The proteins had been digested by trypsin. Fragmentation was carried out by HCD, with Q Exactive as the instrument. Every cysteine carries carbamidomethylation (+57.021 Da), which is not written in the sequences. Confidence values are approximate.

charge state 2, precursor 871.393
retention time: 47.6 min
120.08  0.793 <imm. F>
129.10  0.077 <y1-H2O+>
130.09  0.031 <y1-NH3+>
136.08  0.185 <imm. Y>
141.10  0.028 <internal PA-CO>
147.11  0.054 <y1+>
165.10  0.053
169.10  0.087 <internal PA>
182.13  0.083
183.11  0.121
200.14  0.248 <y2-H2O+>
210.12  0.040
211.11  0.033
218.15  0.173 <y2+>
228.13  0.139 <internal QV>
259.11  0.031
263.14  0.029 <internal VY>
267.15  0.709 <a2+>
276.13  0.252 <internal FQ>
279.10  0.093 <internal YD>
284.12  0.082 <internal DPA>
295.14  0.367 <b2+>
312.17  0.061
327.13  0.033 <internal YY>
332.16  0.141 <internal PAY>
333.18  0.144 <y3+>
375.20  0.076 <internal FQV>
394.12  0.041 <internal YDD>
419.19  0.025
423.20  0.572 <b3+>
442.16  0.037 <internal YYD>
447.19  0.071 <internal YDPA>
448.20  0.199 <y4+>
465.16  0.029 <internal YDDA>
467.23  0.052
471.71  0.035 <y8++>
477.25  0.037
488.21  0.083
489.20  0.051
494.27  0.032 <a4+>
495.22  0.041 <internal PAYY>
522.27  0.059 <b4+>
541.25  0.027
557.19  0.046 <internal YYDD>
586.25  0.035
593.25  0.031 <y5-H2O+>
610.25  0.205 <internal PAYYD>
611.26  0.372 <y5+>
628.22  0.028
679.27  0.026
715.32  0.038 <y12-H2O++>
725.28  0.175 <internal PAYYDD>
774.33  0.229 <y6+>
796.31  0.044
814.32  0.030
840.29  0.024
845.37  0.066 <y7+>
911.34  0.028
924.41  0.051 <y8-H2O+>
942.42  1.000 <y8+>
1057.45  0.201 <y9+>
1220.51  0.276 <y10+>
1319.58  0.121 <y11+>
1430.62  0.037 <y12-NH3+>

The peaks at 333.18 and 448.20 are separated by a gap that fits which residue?
The match is aspartate (D): gap 115.02, residue mass 115.03.

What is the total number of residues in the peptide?
Its length is 14 residues.

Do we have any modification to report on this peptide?
The answer is no.

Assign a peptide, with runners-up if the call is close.
FFQVYDPAYYDDAK
ID confidence: 99%
Not ruled out: none close